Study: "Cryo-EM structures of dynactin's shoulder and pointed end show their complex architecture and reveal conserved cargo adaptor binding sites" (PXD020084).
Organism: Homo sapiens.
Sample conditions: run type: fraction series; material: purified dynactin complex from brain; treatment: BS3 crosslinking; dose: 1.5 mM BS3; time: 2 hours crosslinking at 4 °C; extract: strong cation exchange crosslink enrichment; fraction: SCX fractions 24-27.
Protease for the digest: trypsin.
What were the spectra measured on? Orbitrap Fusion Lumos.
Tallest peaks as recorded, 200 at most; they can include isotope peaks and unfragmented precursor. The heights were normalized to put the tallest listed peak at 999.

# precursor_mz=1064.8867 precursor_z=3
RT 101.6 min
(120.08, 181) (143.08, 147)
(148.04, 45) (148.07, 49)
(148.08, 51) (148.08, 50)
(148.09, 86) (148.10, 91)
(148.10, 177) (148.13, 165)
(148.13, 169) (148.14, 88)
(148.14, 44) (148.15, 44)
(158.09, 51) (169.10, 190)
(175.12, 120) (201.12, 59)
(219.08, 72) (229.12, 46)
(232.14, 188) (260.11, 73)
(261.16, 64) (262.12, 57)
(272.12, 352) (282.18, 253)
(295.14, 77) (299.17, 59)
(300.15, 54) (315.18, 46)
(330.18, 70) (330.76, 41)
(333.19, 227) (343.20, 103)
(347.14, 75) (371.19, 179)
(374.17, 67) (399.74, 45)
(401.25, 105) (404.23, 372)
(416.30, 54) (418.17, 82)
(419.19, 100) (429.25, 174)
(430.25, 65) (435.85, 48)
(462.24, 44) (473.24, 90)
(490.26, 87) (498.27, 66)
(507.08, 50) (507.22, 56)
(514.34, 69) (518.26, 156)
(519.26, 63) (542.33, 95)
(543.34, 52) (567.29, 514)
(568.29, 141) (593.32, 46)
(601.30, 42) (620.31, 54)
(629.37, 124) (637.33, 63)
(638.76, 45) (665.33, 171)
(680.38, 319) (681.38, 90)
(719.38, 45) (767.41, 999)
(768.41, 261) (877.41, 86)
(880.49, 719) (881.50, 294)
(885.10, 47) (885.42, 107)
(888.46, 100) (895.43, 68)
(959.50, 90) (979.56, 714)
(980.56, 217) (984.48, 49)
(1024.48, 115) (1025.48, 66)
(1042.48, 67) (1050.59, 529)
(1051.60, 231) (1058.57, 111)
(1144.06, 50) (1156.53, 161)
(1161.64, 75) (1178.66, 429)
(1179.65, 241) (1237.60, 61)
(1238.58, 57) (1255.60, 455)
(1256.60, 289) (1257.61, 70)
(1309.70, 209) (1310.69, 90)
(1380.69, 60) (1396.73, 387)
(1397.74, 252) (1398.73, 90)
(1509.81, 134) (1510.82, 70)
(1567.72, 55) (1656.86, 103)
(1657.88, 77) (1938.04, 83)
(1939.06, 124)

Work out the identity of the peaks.
175.12 y1; 232.14 y2; 333.19 y3; 404.23 y4; 567.29 y5; 680.38 y6; 767.41 y7; 880.49 y8; 979.56 y9; 1050.59 y10; 1178.66 y11; 1309.70 y12; 1396.73 y13; 1509.81 y14; 1656.86 y15; 1938.04 y18; 143.08 b2; 272.12 b3; 371.19 b4; 518.26 b5; 665.33 b6; 895.43 b8; 1042.48 b9; 1156.53 b10; 1255.60 b11; 158.09 y1-NH3; 315.18 y3-H2O; 1161.64 y11-NH3; 877.41 b8-H2O; 1024.48 b9-H2O; 1237.60 b11-H2O; 1238.58 b11-NH3; 343.20 a4; 490.26 a5; 637.33 a6; 169.10 internal PA; 201.12 internal IS; 219.08 internal SM; 229.12 internal EV; 260.11 internal MQ; 261.16 internal LF; 262.12 internal FN; 282.18 internal PAL; 295.14 internal FF; 299.17 internal QAV; 300.15 internal AEV; 347.14 internal SMQ; 418.17 internal SMQA; 429.25 internal PALF; 462.24 internal TFNV; 542.33 internal PALFI; 629.37 internal PALFIS; 120.08 Imm-F; 430.25 internal PALF iso1; 519.26 b5 iso1; 543.34 internal PALFI iso1; 568.29 y5 iso1; 681.38 y6 iso1; 768.41 y7 iso1; 881.50 y8 iso1; 980.56 y9 iso1; 1025.48 b9-H2O iso1; 1051.60 y10 iso1; 1179.65 y11 iso1; 1256.60 b11 iso1; 1257.61 b11 iso2; 1397.74 y13 iso1; 1398.73 y13 iso2; 1510.82 y14 iso1

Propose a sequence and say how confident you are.
AAEVFFETFNVPALFISMQAVLSLYATGR (confidence 99%)

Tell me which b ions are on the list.
b2, b3, b4, b5, b6, b8, b9, b10 and b11.

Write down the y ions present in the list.
y1, y2, y3, y4, y5, y6, y7, y8, y9, y10, y11, y12, y13, y14, y15 and y18.